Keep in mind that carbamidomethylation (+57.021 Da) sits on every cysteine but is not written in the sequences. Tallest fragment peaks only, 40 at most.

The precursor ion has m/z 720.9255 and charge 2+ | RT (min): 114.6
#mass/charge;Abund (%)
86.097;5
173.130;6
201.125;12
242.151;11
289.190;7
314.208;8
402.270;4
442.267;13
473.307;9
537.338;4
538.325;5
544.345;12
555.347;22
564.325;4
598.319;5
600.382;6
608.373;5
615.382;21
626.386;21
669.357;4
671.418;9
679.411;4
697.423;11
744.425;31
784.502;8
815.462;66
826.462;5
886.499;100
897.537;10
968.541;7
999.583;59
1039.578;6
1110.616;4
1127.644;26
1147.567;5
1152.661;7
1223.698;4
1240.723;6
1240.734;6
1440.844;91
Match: SLLQLAAEAAALAAK
Chance of being right: 99%
Other contenders: none
Modifications: none; Chemical formula: C64H113N17O20; Calculated mass: 1439.8348 Da; Precursor error: +1.2 ppm; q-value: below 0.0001; Observed mass: 1439.836 Da; Order not fixed by the main ion series: S1-L2, A14-K15
Marked peaks: 289.190 = y3 | 402.270 = y4 | 473.307 = y5 | 544.345 = y6 | 615.382 = y7 | 744.425 = y8 | 815.462 = y9 | 886.499 = y10 | 999.583 = y11 | 1127.644 = y12 | 564.325 = y12²⁺ | 1240.723 = y13 | 201.125 = b2 | 314.208 = b3 | 442.267 = b4 | 555.347 = b5 | 626.386 = b6 | 697.423 = b7 | 826.462 = b8 | 968.541 = b10 | 1039.578 = b11 | 1152.661 = b12 | 1223.698 = b13 | 1110.616 = y12-NH3 | 537.338 = b5-H2O | 538.325 = b5-NH3 | 608.373 = b6-H2O | 679.411 = b7-H2O | 173.130 = a2 | 1440.844 = precursor | 242.151 = int LQ | 86.097 = Imm-L/I

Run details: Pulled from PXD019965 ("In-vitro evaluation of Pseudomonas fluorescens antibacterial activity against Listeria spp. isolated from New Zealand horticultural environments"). The sample originates from Pseudomonas fluorescens. Conditions of this sample: material: cells; medium: BHI broth; time: 24 h growth; extract: whole-cell lysate, tryptic digest. Protein cleavage by trypsin. The instrument used was TripleTOF 6600.